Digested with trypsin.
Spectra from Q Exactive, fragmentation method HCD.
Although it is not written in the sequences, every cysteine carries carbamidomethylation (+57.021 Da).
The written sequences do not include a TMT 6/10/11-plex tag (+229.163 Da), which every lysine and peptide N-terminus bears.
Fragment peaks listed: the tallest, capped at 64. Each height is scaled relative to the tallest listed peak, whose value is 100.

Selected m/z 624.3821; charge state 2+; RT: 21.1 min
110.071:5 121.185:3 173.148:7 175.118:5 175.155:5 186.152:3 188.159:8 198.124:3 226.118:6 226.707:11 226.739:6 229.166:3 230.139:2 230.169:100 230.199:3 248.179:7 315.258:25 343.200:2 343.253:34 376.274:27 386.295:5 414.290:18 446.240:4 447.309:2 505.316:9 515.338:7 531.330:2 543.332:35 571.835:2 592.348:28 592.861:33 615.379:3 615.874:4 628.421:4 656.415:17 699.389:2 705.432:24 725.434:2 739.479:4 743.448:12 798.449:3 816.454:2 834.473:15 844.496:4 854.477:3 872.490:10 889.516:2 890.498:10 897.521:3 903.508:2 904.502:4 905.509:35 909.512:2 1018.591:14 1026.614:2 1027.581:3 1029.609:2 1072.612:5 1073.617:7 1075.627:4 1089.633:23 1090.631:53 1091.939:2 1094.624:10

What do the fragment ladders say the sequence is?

Neutral mass 1246.750 Da (precursor m/z 624.3821, 2+).

The y series is read from the C-terminus and starts from water plus a proton (19.018):
y1 376.274: +357.256 = K(+229.16)
y2 505.316: +129.042 = E
y3 592.348: +87.032 = S
y4 705.432: +113.084 = L/I
y5 834.473: +129.041 = E
y6 905.509: +71.036 = A
Whole peptide (MH+) minus the last y ion: 342.25 = L/I with the terminal +229.16

b series from the N-terminal end, starting value H+ (1.007):
b1 343.253: +342.246 = L/I with the terminal +229.16
b2 414.290: +71.037 = A
b3 543.332: +129.042 = E
b4 656.415: +113.083 = L/I
b5 743.448: +87.033 = S
b6 872.490: +129.042 = E
Remaining mass between the last b ion and MH+ - H2O: 357.26 = K(+229.16)

LAELSEK matches; calculated mass 1246.754 Da. The masses do not tell L from I, so that choice is not read from the ladders.

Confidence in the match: very high
Assignments:
* 230.169 = intact tag
* 315.258 = a1
* 343.253 = b1
* 376.274 = y1
* 386.295 = a2
* 414.290 = b2
* 505.316 = y2
* 515.338 = a3
* 543.332 = b3
* 592.348 = y3
* 615.379 = precursor-H2O(2+)
* 615.874 = precursor-NH3(2+)
* 628.421 = a4
* 656.415 = b4
* 705.432 = y4
* 725.434 = b5-H2O
* 743.448 = b5
* 834.473 = y5
* 844.496 = a6
* 854.477 = b6-H2O
* 872.490 = b6
* 905.509 = y6